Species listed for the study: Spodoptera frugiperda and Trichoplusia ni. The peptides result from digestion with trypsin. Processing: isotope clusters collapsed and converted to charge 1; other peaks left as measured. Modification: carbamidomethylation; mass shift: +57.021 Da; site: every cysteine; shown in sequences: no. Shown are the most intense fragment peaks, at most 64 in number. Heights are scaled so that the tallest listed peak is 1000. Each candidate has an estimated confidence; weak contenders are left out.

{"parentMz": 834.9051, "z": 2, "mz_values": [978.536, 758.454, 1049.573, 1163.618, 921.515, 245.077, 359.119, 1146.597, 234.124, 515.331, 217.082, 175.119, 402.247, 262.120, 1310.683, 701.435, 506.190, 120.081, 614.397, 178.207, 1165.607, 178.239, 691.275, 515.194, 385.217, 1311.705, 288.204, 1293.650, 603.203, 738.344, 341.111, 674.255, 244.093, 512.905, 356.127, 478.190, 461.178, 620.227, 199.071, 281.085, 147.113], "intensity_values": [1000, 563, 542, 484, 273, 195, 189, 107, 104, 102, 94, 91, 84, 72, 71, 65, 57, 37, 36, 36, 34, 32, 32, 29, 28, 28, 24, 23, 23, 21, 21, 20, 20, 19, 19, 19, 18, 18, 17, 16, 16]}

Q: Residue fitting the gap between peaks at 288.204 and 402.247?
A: Taking the difference yields 114.043, in agreement with asparagine (N), residue mass 114.043.

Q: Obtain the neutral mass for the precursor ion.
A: 1667.796 Da, which is the difference m/z − 1.00728 multiplied by 2.

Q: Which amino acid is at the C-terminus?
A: Arginine, written R.

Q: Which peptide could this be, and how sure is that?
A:
1) DENFNAGYGSVLNLR (0.99)

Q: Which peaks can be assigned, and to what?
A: 978.536 -> y9, 758.454 -> y7, 1049.573 -> y10, 1163.618 -> y11, 921.515 -> y8, 245.077 -> b2, 359.119 -> b3, 1146.597 -> y11-NH3, 234.124 -> NF-CO internal, 515.331 -> y4, 217.082 -> a2, 175.119 -> y1, 402.247 -> y3, 262.120 -> NF internal, 1310.683 -> y12, 701.435 -> y6, 506.190 -> b4, 120.081 -> Imm-F, 614.397 -> y5, 691.275 -> b6, 385.217 -> y3-NH3, 288.204 -> y2, 1293.650 -> y12-NH3, 603.203 -> b5-NH3, 341.111 -> b3-H2O, 244.093 -> EN internal, 478.190 -> a4, 620.227 -> b5

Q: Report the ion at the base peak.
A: The ion y9 gives the peak at m/z 978.536; it corresponds to the last 9 residues (GYGSVLNLR), charge 1+.

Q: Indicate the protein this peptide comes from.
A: Probable isoaspartyl peptidase/L-asparaginase GA20639 isoform X1 (LOC113491893, A0A7E5V9E1, Trichoplusia ni), residues 140 to 154.

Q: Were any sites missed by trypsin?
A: It has none.

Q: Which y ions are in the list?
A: y1, y2, y3, y4, y5, y6, y7, y8, y9, y10, y11 and y12.